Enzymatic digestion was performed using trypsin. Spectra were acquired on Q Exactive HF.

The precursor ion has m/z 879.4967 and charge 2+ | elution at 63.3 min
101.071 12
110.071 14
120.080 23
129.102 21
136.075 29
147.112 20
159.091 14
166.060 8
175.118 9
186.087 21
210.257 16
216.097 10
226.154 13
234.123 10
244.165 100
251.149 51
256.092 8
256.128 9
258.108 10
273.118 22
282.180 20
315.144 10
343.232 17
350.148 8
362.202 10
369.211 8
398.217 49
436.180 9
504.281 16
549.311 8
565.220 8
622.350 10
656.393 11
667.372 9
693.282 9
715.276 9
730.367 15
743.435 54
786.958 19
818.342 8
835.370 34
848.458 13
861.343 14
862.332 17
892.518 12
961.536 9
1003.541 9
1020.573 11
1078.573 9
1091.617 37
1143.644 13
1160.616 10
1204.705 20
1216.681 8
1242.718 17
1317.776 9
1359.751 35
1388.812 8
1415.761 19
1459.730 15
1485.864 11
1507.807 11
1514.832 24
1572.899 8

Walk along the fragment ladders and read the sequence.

For the precursor at m/z 879.4967 in charge state 2+, the neutral mass is 1756.979 Da.

Reading from the C-terminal end, the y series starts at water plus a proton (19.018):
y1 147.112: +128.094 = K
y2 244.165: +97.053 = P
y3 343.232: +99.067 = V
y 656.393: +313.161 = unidentified residues
y 892.518: +236.125 = a gap (could be H + V, in either order)
y 1020.573: +128.055 = Q
y 1091.617: +71.044 = A
y 1204.705: +113.088 = L/I
y 1317.776: +113.071 = L/I
y 1388.812: +71.036 = A
y 1485.864: +97.052 = P
y 1572.899: +87.035 = S
Going from the last y ion to the whole peptide (MH+): 185.09 = a gap (could be A + N, or G + Q, in either order)

Here is the b series, read from the N-terminus and starting from a proton (1.007):
b2 186.087: +185.080 = a gap (could be A + N, or G + Q, in either order)
b3 273.118: +87.031 = S
b 667.372: +394.254 = unidentified residues
b 1003.541: +336.169 = unidentified residues
b 1415.761: +412.220 = unidentified residues
b 1514.832: +99.071 = V
From the end of the b ladder to the whole peptide (MH+, less water): 225.14 = a gap (could be K + P, in either order)

Between the cleavages of b 1003.541 and y 892.518, by the precursor mass: 137.07 = H
Between the cleavages of b 1003.541 and y 656.393, by the precursor mass: 99.06 = V

Partial sequence: <185.080>SPALLAQHV<313.161>VPK. Read L as L or I.

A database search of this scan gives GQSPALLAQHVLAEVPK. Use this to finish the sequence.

185.080: GQ, 185.080 by calculation
313.161: LAE, 313.164 by calculation
Total: 1756.984 Da calculated, 1756.979 Da from the precursor.

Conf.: 0.99
Peak identities: imm. Q (101.071); imm. H (110.071); y1-H2O (129.102); y1 (147.112); b2 (186.087); QS internal (216.097); y2-H2O (226.154); y2 (244.165); b3-NH3 (256.092); SPA internal (256.128); b3 (273.118); PAL internal (282.180); y3 (343.232); SPAL internal (369.211); y6 (656.393); b7 (667.372); y14++ (743.435); y15++ (786.958); b9-H2O (848.458); y8 (892.518); b10 (1003.541); y9 (1020.573); y10 (1091.617); y11 (1204.705); y12 (1317.776); y13 (1388.812); b14 (1415.761); y14 (1485.864); b15 (1514.832); y15 (1572.899)